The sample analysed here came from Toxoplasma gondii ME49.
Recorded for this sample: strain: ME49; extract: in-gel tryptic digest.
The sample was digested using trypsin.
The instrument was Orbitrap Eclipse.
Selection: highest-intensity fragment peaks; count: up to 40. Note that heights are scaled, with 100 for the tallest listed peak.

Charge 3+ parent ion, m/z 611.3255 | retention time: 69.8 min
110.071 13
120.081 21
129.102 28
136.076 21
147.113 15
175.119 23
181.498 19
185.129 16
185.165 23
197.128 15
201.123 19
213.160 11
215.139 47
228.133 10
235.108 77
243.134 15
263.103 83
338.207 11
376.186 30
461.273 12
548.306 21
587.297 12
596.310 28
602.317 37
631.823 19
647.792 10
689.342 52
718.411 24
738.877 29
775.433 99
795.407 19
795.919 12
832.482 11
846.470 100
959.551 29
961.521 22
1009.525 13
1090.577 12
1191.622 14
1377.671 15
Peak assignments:
147.11: y1 +K
832.48: y7
961.52: y8 +E
1090.58: y9 +E
1191.62: y10 +T
596.31: y10++
631.82: y11++ +A
1377.67: y12 +D
689.34: y12++
738.88: y13++ +V
795.41: y14++ +L
243.13: b2 +EI
129.10: y1-H2O
587.30: y10-H2O++
338.21: b3-H2O
215.14: a2
Proposed peptide: EILVDATEEEVKTVEK, 99%
Modified residues: none; Chemical formula: C79H134N18O31; Precursor error: +4.6 ppm; Explained intensity: 32%; Cleavages seen: 9 of 15; From protein: Ubiquitin carboxyl-terminal hydrolase (TGME49_311090, A0A125YG10); Neutral mass: 1830.955 Da; Residues whose order the peaks leave open: E1-I2, E10-E15
Apparently also in the isolation window: DFLAGGISAGVSK/2 at m/z 611.33, with b2 263.10, b3 376.19, y5 461.27, y6 548.31, y8 718.41, y9 775.43, y10 846.47, y11 959.55